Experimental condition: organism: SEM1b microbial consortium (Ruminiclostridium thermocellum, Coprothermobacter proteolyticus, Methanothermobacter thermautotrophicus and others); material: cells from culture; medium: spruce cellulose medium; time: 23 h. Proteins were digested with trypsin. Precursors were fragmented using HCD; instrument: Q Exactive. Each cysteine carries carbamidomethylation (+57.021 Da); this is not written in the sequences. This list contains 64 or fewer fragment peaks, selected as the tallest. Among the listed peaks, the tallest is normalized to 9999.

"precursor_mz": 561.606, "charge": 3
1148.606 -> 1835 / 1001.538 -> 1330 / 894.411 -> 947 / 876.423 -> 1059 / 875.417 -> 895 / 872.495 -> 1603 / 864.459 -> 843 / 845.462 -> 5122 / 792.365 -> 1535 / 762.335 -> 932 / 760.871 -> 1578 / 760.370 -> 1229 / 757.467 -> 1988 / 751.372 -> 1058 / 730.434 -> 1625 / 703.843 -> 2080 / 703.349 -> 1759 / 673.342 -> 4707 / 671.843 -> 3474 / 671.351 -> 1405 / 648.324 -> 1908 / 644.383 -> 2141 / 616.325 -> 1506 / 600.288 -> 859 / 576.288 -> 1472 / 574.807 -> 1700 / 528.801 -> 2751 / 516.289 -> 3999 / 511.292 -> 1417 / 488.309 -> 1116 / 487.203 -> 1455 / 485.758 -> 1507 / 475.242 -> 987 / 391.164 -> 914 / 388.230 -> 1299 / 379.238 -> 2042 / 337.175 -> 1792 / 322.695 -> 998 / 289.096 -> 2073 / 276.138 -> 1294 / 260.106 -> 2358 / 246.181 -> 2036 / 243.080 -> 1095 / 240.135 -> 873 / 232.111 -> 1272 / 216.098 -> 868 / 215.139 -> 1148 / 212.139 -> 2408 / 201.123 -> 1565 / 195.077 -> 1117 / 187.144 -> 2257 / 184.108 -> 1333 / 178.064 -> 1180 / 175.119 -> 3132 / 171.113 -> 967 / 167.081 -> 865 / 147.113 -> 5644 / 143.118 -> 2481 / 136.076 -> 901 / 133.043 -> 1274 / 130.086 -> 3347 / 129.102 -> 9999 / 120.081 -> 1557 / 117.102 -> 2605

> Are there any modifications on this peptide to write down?
Yes, report oxidation on M4.

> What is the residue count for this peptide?
Residue count: 13.

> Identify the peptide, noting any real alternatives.
VCQM[+15.9949]FEDLKQNVR
Assignment confidence: confident

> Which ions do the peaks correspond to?
120.081 = imm F, 133.043 = imm C(cam), 175.119 = y1, 232.111 = a2, 260.106 = b2, 322.695 = y5 2+, 379.238 = y6 2+, 388.230 = y3, 516.289 = y4, 574.807 = y9 2+, 616.325 = y10-CH4SO 2+, 644.383 = y5, 648.324 = y10 2+, 703.349 = y11-H2O 2+, 703.843 = y11-NH3 2+, 757.467 = y6, 760.370 = y12-CH4SO 2+, 760.871 = y12-CH4SO 2+ iso1, 792.365 = y12 2+, 872.495 = y7, 1001.538 = y8, 1148.606 = y9
Apparently also in the isolation window: M[+15.9949]KDLEELVK [z=2] - 147.113 = y1, 246.181 = y2, 276.138 = b2, 391.164 = b3, 488.309 = y4, 730.434 = y6, 762.335 = b6, 845.462 = y7, 875.417 = b7